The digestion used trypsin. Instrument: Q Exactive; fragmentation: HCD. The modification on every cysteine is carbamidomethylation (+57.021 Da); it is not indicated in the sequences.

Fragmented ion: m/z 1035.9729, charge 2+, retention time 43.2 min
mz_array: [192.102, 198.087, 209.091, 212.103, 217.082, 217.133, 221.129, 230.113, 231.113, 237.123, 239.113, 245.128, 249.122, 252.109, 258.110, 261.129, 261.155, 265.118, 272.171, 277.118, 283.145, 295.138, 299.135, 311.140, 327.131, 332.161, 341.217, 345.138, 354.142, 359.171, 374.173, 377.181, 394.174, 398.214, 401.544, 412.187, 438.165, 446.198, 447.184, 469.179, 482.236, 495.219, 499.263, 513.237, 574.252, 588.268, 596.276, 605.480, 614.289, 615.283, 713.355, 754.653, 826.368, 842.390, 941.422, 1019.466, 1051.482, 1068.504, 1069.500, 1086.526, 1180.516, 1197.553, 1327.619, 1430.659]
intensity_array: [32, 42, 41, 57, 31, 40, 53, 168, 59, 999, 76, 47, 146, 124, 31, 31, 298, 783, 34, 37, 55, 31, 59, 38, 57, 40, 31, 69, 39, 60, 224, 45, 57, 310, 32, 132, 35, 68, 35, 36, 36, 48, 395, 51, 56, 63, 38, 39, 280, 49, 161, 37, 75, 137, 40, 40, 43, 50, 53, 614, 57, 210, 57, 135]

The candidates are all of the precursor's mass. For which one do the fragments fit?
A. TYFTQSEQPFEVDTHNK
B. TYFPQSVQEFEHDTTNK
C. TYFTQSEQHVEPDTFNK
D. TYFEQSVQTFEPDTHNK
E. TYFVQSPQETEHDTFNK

Option A: TYFTQSEQPFEVDTHNK. Number of matched b and y ions: 11 for A, 3 for B, 6 for C, 6 for D and 3 for E.

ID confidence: almost certain
Peak annotations: y2 261.155, y3 398.214, y4 499.263, y5 614.289, y6 713.355, y7 842.390, y9 1086.526, y12 1430.659, b2 265.118, b3 412.187, b4 513.237, y4-NH3 482.236, y5-H2O 596.276, y9-H2O 1068.504, y9-NH3 1069.500, y10-NH3 1197.553, b3-H2O 394.174, b4-H2O 495.219, a2 237.123, internal TQ-H2O 212.103, internal SE 217.082, internal PF-CO 217.133, internal FT-CO 221.129, internal TQ 230.113, internal FT-H2O 231.113, internal TH 239.113, internal PF 245.128, internal FT 249.122, internal HN 252.109, internal EQ 258.110, internal FE 277.118, internal YF-CO 283.145, internal YF 311.140, internal QSE-H2O 327.131, internal QSE 345.138, internal DTH 354.142, internal FTQ-H2O 359.171, internal PFE 374.173, internal FTQ 377.181, internal PFEVD 588.268